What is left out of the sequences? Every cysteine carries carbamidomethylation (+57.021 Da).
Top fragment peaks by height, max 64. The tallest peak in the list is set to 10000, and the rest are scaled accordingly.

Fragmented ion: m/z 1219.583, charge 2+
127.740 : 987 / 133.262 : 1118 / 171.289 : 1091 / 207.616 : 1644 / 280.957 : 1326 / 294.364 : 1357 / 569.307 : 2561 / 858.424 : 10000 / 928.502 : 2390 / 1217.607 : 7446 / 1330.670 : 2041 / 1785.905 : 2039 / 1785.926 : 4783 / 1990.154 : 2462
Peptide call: YTSPGM[Oxidation]PPNFLPYVPEAELDGK - uncertain
Neutral mass: 2437.151 Da
Explained peaks:
mz,ion
569.307,int PPNFL
858.424,y(8)
1217.607,y(11)
1330.670,y(12)
1785.905,y(16)

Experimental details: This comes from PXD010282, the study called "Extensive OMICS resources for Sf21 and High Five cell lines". Organisms in this study: Spodoptera frugiperda and Trichoplusia ni. Sample conditions: strain: High Five; material: cells; extract: tryptic peptides, high pH reversed-phase prefractionated; method: MaxQuant Andromeda peak list, HCD FTMS. The protease here was trypsin. Fragments with a clear isotope pattern were recalculated as singly charged ions.